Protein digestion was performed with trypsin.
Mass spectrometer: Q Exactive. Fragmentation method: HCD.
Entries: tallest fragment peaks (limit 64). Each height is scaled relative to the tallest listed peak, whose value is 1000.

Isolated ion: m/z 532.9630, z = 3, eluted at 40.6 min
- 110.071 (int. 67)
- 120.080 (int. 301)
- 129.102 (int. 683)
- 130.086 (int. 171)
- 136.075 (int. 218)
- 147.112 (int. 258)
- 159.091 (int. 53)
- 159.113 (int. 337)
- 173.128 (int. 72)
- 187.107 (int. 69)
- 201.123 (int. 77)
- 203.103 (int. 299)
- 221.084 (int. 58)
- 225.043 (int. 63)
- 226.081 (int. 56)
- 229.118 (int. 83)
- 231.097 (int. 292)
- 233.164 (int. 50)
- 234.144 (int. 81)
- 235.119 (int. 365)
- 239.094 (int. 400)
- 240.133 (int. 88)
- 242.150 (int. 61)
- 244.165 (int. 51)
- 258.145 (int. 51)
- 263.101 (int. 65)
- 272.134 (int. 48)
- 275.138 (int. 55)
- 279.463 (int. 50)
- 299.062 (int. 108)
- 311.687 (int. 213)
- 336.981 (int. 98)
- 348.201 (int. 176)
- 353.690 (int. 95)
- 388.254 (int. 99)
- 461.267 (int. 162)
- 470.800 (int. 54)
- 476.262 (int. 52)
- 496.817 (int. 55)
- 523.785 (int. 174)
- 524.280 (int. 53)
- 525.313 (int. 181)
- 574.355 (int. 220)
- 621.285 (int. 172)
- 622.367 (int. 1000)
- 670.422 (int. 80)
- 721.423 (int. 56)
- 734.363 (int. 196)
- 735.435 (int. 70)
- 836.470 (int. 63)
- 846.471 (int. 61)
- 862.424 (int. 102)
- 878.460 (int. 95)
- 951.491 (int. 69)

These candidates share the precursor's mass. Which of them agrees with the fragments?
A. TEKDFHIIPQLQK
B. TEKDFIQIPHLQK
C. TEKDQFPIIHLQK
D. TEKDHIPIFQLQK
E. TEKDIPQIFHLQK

The answer is B, TEKDFIQIPHLQK. Totals of matched b and y ions: 4 for A, 9 for B, 4 for C, 3 for D and 4 for E.

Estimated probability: 0.99
Fragment ions: 147.112 y1 | 388.254 y3 | 525.313 y4 | 622.367 y5 | 311.687 y5²⁺ | 231.097 b2 | 621.285 b5 | 734.363 b6 | 862.424 b7 | 129.102 y1-H2O | 130.086 y1-NH3 | 258.145 y2-NH3 | 846.471 y7-NH3 | 203.103 a2 | 235.119 int PH | 242.150 int IQ | 263.101 int DF | 348.201 int IPH | 476.262 int QIPH | 110.071 imm(H) | 120.080 imm(F)